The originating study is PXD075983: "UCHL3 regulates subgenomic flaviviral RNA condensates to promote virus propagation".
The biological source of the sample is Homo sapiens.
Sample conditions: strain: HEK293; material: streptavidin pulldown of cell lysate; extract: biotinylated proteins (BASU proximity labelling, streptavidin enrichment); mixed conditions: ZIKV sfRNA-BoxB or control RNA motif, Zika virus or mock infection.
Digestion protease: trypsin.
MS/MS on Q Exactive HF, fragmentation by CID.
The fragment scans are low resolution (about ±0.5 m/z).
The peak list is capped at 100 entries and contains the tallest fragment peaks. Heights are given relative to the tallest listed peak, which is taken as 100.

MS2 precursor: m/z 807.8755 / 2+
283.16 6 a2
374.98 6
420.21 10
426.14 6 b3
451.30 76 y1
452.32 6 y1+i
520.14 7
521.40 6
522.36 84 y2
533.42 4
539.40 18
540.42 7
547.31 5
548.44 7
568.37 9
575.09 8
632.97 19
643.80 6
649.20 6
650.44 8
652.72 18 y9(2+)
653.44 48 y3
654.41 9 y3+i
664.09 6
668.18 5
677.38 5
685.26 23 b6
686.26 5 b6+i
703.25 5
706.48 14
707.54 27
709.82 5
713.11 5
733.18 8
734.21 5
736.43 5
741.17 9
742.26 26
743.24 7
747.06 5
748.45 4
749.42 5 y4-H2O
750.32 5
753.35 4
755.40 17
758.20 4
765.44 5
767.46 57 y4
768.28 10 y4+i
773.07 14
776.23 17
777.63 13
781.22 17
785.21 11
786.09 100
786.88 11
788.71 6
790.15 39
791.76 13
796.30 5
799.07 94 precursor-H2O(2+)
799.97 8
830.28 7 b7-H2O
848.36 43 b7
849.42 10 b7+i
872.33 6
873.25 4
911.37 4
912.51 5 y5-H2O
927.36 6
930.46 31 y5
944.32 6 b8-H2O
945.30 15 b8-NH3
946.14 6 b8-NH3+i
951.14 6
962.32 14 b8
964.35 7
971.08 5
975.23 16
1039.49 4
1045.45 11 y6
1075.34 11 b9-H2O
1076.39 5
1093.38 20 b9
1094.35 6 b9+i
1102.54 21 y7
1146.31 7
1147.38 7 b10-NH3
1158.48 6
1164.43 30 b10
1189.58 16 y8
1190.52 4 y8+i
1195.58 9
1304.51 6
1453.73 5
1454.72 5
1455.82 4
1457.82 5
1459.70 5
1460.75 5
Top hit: YFDSGDYNMAK[TMTpro]
Match probability: 99%
Intensity explained: 51%
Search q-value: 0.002
Residues the ladder does not order: Y1-F2